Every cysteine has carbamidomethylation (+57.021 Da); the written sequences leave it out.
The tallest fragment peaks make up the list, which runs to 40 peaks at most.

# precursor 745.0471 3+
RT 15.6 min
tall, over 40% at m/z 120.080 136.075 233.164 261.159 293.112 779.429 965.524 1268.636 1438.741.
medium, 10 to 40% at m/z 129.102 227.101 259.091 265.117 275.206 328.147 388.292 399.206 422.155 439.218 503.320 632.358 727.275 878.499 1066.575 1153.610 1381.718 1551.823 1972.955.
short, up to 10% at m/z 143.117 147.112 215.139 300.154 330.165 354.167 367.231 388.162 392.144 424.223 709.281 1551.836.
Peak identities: 120.080 [imm F]; 129.102 [y1-H2O]; 136.075 [imm Y]; 147.112 [y1]; 233.164 [a2]; 259.091 [EE internal]; 261.159 [b2]; 265.117 [YE-CO internal]; 275.206 [y2]; 293.112 [YE internal]; 300.154 [ELG internal]; 388.292 [y3]; 392.144 [FED internal]; 422.155 [YEE internal]; 424.223 [b3]; 503.320 [y4]; 632.358 [y5]; 779.429 [y6]; 878.499 [y7]; 965.524 [y8]; 1066.575 [y9]; 1153.610 [y10]; 1268.636 [y11]; 1381.718 [y12]; 1438.741 [y13]; 1551.823 [y14]; 1972.955 [y17]
Peptide candidates: {"FLYEELGLDSTSVFEDLKK": "99%"}
Chemical formula: C103H157N21O34 | Monoisotopic mass: 2232.1202 Da | Error: -0.3 ppm | Cleavages seen: 16 of 18 | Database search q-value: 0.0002 | Observed mass: 2232.119 Da | Order not fixed by the main ion series: F1-L2

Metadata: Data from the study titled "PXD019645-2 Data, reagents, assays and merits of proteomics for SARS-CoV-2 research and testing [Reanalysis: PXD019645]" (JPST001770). Digestion was done with trypsin. For these measurements the instrument was Orbitrap Fusion Lumos.